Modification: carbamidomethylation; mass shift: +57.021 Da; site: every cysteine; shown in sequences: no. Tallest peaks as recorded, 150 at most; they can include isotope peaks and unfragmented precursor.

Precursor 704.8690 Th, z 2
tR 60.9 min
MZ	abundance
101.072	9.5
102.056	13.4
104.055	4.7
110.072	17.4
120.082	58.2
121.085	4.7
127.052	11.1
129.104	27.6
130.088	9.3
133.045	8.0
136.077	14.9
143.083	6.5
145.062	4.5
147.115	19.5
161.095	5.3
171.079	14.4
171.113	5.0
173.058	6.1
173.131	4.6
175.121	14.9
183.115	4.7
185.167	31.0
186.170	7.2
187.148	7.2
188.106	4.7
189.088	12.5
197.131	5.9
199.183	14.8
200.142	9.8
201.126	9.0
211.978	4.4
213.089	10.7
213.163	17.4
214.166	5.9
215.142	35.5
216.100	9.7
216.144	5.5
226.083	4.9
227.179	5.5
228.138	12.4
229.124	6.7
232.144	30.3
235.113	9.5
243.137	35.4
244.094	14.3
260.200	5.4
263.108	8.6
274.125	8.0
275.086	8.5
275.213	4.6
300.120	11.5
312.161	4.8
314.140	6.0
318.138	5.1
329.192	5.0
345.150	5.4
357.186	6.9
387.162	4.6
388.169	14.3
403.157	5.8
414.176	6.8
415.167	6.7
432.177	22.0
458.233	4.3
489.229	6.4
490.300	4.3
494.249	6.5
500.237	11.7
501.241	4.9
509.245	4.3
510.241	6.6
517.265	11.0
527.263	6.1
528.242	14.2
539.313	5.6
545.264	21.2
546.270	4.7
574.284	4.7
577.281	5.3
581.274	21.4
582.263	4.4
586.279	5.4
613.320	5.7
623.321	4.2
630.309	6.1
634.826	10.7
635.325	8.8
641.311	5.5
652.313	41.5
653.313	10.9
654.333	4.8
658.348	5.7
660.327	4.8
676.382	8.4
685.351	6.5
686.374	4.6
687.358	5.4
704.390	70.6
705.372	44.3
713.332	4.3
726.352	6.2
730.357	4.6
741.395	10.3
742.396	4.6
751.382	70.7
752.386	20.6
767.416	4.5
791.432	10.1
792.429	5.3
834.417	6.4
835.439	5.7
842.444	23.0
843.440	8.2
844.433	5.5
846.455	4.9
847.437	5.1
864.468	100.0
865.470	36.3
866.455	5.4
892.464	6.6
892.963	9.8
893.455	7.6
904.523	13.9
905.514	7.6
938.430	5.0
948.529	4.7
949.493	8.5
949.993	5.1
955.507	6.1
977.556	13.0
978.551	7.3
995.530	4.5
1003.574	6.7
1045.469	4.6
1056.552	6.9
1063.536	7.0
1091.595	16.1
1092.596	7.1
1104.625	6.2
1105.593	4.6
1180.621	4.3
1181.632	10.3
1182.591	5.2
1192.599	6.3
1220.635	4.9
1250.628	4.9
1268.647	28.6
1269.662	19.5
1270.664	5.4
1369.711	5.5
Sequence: STENIIVASFDGR - very strong
Formula: C60H97N17O22
Theoretical neutral mass: 1407.6994 Da
Precursor mass error: +17.1 ppm
Share of listed intensity explained: 35%
Cleavages seen: 9 of 12
From protein: Dipeptidyl peptidase 4 (DPP4, P27487)
Protein positions: 569-581
Precursor neutral mass: 1407.723 Da
Peptide ends: one end was not made by the enzyme
Peak labels: 864.47 [y8]; 751.38 [y7]; 120.08 [Imm-F]; 652.31 [y6]; 865.47 [y8 isotope]; 232.14 [y2]; 432.18 [b4]; 581.27 [y5]; 545.26 [b5]; 752.39 [y7 isotope]; 1091.60 [y10]; 175.12 [y1]; 171.08 [b2-H2O]; 102.06 [Imm-E]; 977.56 [y9]; 189.09 [b2]; 300.12 [b3-H2O]; 517.27 [a5]; 653.31 [y6 isotope]; 978.55 [y9 isotope]; 1092.60 [y10 isotope]; 658.35 [b6]; 161.10 [a2]; 847.44 [y8-NH3]; 846.46 [y8-H2O]; 1220.64 [y11]; 121.09 [Imm-F isotope]; 546.27 [b5 isotope]; 458.23 [internal TENI]

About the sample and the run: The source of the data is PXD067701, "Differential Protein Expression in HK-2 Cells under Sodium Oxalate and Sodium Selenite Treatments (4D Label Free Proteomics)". Species: Homo sapiens. Sample details: strain: HK-2; material: cells. Protease for the digest: trypsin. Acquired on Q Exactive with HCD.